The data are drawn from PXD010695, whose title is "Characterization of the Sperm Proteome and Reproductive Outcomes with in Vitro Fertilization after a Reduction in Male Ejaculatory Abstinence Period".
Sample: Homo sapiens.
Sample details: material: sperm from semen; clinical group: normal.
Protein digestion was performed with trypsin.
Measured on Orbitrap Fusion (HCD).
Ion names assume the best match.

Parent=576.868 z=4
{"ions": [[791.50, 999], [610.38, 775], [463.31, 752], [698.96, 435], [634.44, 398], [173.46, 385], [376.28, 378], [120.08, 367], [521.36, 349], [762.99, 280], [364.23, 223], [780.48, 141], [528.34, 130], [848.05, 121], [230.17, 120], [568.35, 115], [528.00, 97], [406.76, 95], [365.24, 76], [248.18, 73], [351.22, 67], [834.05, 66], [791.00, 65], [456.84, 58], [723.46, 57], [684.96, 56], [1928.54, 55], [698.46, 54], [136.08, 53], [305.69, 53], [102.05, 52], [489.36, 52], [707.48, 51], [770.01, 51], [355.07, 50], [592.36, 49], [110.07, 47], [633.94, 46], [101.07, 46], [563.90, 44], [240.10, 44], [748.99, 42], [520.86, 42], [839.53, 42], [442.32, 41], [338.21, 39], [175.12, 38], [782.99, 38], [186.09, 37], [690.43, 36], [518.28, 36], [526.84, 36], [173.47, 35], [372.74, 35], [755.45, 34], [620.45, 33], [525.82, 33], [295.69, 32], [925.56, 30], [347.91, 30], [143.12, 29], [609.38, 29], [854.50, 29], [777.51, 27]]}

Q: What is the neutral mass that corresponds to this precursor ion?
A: Neutral mass: 2303.443 Da; formula: (m/z − 1.00728) × 4.

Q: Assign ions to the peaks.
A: 376.28 -> y1 +K[+229.1629] | 463.31 -> y2 +S | 610.38 -> y3 +F | 305.69 -> y3++ | 723.46 -> y4 +L | 780.48 -> y5 +G | 442.32 -> b2 +[+229.1629]-VL | 456.84 -> b4++ +LK[+229.1629] | 521.36 -> b5++ +E | 634.44 -> b7++ +IL | 698.96 -> b8++ +E | 762.99 -> b9++ +Q | 791.50 -> b10++ +G | 848.05 -> b11++ +L | 592.36 -> y3-H2O | 782.99 -> b10-NH3++ | 839.53 -> b11-NH3++ | 186.09 -> int QG | 101.07 -> immonium Q | 102.05 -> immonium E | 120.08 -> immonium F | 230.17 -> cleaved tag

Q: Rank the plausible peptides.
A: [+229.1629]-VLLK[+229.1629]EILEQGLFSK[+229.1629]
Estimated confidence: almost certain

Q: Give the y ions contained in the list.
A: y1, y2, y3, y4 and y5.